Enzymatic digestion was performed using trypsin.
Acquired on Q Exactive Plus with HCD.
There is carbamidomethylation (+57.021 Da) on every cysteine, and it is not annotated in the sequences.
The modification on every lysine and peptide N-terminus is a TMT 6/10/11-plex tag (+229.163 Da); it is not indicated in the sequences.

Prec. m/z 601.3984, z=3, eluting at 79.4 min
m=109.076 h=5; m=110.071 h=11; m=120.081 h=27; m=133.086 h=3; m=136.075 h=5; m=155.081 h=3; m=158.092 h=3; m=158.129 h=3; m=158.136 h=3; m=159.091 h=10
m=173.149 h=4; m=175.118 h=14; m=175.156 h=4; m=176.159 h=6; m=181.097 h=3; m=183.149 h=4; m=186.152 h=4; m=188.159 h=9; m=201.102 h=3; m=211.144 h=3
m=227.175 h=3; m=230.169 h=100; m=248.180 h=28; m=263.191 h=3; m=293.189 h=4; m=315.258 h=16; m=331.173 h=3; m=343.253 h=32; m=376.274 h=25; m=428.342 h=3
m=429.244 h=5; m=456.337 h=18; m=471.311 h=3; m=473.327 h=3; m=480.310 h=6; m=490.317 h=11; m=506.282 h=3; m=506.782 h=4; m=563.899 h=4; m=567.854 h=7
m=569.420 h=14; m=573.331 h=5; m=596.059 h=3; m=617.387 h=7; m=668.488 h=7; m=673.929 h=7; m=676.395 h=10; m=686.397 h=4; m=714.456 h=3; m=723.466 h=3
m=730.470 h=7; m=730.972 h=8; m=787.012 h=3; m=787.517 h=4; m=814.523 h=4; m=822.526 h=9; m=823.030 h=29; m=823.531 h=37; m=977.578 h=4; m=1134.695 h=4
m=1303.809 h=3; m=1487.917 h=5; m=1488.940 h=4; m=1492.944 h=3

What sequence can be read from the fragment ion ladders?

Precursor m/z 601.3984 at 3+ works out to 1801.173 Da neutral mass.

With water plus a proton (19.018) as the starting point, the y ladder from the C-terminus reads:
y1 376.274: +357.256 = K(+229.16)
y2 490.317: +114.043 = N
y3 676.395: +186.078 = W
y5 1134.695: +458.300 = a gap that fits K(+229.16) + T (order open)
Step from the last y ion to MH+: 667.49 = a stretch that the mass alone does not identify

The b ions, taken from the N-terminus, build up from a proton (1.007):
b1 343.253: +342.246 = L/I with the terminal +229.16
b2 456.337: +113.084 = L/I
b3 569.420: +113.083 = L/I
b4 668.488: +99.068 = V

Reading, N- to C-terminus: LLLV[gap 458.300]WNK (unresolved stretches are given as masses). Read L as L or I.

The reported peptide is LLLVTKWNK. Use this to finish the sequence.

458.300 = TK(+229.16) (calculated 458.306)
Its calculated mass is 1801.180 Da, and the precursor gives 1801.173.

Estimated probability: 99%
Marked peaks:
230.169: whole tag
343.253: b1
376.274: y1
456.337: b2
315.258: a1
569.420: b3
490.317: y2
159.091: imm. W
676.395: y3
730.972: y8 2+ isotope
617.387: y6 2+
673.929: y7 2+
567.854: y5 2+
730.470: y8 2+
668.488: b4
563.899: b6 2+
1134.695: y5
428.342: a2